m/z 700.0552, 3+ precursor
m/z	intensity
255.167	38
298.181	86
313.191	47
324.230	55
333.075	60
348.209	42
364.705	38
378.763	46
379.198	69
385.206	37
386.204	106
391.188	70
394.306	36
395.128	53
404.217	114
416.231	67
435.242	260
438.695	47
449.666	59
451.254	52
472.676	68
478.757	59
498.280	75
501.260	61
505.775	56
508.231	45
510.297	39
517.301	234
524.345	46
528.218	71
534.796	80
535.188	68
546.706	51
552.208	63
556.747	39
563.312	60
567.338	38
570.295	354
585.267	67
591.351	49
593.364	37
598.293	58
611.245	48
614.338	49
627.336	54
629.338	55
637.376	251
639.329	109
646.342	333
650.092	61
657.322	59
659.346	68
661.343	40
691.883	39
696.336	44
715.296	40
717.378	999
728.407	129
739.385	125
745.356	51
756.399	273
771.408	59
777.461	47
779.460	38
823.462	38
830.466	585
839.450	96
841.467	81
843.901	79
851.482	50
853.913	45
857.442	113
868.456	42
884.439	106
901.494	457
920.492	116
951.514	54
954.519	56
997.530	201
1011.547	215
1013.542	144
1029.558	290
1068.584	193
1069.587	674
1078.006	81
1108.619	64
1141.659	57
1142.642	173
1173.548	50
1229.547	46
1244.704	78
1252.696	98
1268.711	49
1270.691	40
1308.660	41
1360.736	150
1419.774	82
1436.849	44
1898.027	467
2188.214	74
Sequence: SLPLLMDSVIQALAELEQK (confidence 99%)
Theoretical neutral mass: 2097.1391 Da
Intensity explained: 53%
Bond coverage: 12 of 18
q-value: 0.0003
Protein match: N-acetylmuramoyl-L-alanine amidase (PGLYRP2, Q96PD5)
Residues: 22-40
Protein's organism: Homo sapiens
Measured neutral mass: 2097.144 Da
Termini: one end was not made by the enzyme
Order not shown by the fragments: S1-L2, M6-S8, E17-K19
Identified fragments: 298.18 [b3] | 324.23 [internal LPL] | 385.21 [internal ALAE] | 386.20 [y3-H2O] | 404.22 [y3] | 451.25 [y8++] | 517.30 [y4] | 524.35 [b5] | 563.31 [y10-NH3++] | 570.30 [internal PLLMD] | 637.38 [b6-H2O] | 646.34 [y5] | 717.38 [y6] | 830.47 [y7] | 857.44 [b8] | 901.49 [y8] | 997.53 [y18-NH3++] | 1011.55 [y9-H2O] | 1029.56 [y9] | 1069.59 [b10] | 1142.64 [y10] | 1268.71 [b12] | 1898.03 [y17]

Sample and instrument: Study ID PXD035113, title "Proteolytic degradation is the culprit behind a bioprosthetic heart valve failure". The sample was taken from Homo sapiens. Enzyme: trypsin. Spectra were acquired on maXis.